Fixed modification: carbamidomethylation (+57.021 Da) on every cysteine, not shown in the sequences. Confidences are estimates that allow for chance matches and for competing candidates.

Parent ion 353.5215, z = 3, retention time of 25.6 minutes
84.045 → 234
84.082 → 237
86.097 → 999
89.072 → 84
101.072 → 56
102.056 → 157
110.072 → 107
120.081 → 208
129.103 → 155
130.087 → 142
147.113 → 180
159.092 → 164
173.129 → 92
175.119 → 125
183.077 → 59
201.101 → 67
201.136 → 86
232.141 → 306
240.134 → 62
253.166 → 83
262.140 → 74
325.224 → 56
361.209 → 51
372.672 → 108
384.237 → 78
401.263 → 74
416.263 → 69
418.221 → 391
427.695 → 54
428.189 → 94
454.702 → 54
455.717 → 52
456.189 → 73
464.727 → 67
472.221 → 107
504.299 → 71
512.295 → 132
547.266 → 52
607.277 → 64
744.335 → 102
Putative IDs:
* LRNQEWGR - 0.99
Elemental formula: C45H71N17O13 | Mass error: +0.9 ppm | Protein match: Acyl-coenzyme A synthetase ACSM5, mitochondrial (Acsm5, Q8BGA8) | Organism: Mus musculus | Measured neutral mass: 1057.543 Da
Assigned peaks:
84.045 → 234 = immonium E-H2O
84.082 → 237 = ?
86.097 → 999 = immonium L/I
89.072 → 84 = ?
101.072 → 56 = immonium Q
102.056 → 157 = immonium E
110.072 → 107 = ?
120.081 → 208 = ?
129.103 → 155 = ?
130.087 → 142 = ?
147.113 → 180 = ?
159.092 → 164 = immonium W
173.129 → 92 = ?
175.119 → 125 = y1
183.077 → 59 = ?
201.101 → 67 = y3-NH3++
201.136 → 86 = ?
232.141 → 306 = y2
240.134 → 62 = ?
253.166 → 83 = b2-NH3
262.140 → 74 = ?
325.224 → 56 = ?
361.209 → 51 = ?
372.672 → 108 = ?
384.237 → 78 = b3
401.263 → 74 = ?
416.263 → 69 = ?
418.221 → 391 = y3
427.695 → 54 = ?
428.189 → 94 = ?
454.702 → 54 = ?
455.717 → 52 = ?
456.189 → 73 = ?
464.727 → 67 = y7-NH3++
472.221 → 107 = ?
504.299 → 71 = ?
512.295 → 132 = b4
547.266 → 52 = y4
607.277 → 64 = ?
744.335 → 102 = ?

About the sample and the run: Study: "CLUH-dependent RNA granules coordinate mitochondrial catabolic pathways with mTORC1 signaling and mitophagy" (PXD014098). organism=Mus musculus. Digestion: trypsin. Instrument and fragmentation method: Q Exactive, HCD.